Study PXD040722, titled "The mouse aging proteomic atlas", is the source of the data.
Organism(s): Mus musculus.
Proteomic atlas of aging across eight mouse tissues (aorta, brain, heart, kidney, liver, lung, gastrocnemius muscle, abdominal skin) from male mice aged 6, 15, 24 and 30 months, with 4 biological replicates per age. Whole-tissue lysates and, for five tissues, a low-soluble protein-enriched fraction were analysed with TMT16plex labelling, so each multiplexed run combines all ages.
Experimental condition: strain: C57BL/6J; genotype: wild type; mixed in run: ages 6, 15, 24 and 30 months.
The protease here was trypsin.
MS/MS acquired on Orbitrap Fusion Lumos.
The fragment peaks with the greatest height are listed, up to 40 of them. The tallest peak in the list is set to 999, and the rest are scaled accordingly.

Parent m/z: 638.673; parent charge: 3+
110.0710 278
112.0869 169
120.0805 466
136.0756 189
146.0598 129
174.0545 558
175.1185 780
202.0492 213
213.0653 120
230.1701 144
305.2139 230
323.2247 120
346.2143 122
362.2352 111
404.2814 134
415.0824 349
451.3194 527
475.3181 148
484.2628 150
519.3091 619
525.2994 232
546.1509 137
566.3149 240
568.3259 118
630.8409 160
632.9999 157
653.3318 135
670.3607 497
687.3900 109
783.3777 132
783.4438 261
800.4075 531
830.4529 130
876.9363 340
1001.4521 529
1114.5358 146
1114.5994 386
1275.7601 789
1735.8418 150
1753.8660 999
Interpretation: (tmtpro)-GYEEW(diox)LLNEIRR
Confidence in the match: 90%
Next best: none close
Formula: C79[13C]7H133N21[15N]2O26
Calculated monoisotopic mass: 1912.9968 Da
Intensity explained: 37%
Bond coverage: 8 of 11
Order not fixed by the main ion series: N8-R11
Fragment annotation:
| m/z | ion |
|---|---|
| 175.1185 | y1 |
| 687.3900 | y5 |
| 566.3149 | y8^2 |
| 630.8409 | y9^2 |
| 362.2352 | b1 |
| 525.2994 | b2 |
| 783.3777 | b4 |
| 1001.4521 | b5 |
| 1114.5358 | b6 |
| 670.3607 | y5-NH3 |
| 783.4438 | y6-NH3 |
| 1114.5994 | y8-NH3 |
| 632.9999 | p-NH3^3 |
| 112.0869 | imm R-NH3 |
| 136.0756 | imm Y |
| 305.2139 | intact tag |